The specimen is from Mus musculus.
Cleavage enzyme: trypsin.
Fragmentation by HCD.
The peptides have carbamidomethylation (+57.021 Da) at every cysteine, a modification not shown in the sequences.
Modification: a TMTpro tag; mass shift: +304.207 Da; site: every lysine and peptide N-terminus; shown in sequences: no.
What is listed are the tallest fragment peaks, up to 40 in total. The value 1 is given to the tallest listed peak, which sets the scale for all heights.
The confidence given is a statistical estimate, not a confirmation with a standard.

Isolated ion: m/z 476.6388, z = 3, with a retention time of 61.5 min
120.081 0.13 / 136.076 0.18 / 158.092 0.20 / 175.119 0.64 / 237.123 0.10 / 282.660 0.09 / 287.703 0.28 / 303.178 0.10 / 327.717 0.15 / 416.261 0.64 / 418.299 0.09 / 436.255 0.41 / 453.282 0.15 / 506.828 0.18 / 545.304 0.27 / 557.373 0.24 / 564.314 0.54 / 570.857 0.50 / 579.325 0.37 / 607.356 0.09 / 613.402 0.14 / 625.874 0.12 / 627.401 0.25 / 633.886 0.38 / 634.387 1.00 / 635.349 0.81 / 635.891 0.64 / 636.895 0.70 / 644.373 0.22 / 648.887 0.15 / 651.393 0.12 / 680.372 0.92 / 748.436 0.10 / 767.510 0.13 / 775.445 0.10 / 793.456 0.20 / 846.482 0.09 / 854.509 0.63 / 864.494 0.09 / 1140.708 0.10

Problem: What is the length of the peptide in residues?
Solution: Length: 10 residues.

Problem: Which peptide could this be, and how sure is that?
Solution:
- LRPLVEAGLR: 99%

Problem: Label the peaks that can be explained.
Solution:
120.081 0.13 ? / 136.076 0.18 ? / 158.092 0.20 y1-NH3 / 175.119 0.64 y1 / 237.123 0.10 ? / 282.660 0.09 ? / 287.703 0.28 b2^2+ / 303.178 0.10 ? / 327.717 0.15 b3-NH3^2+ / 416.261 0.64 y4 / 418.299 0.09 b1 / 436.255 0.41 ? / 453.282 0.15 ? / 506.828 0.18 b6^2+ / 545.304 0.27 y5 / 557.373 0.24 b2-NH3 / 564.314 0.54 ? / 570.857 0.50 b8^2+ / 579.325 0.37 ? / 607.356 0.09 ? / 613.402 0.14 ? / 625.874 0.12 ? / 627.401 0.25 b9^2+ / 633.886 0.38 ? / 634.387 1.00 ? / 635.349 0.81 ? / 635.891 0.64 ? / 636.895 0.70 ? / 644.373 0.22 y6 / 648.887 0.15 ? / 651.393 0.12 ? / 680.372 0.92 ? / 748.436 0.10 ? / 767.510 0.13 b4-NH3 / 775.445 0.10 ? / 793.456 0.20 ? / 846.482 0.09 ? / 854.509 0.63 y8 / 864.494 0.09 ? / 1140.708 0.10 b8

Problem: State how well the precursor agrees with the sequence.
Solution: Theoretical m/z = 476.6388, thus error = +0.1 ppm.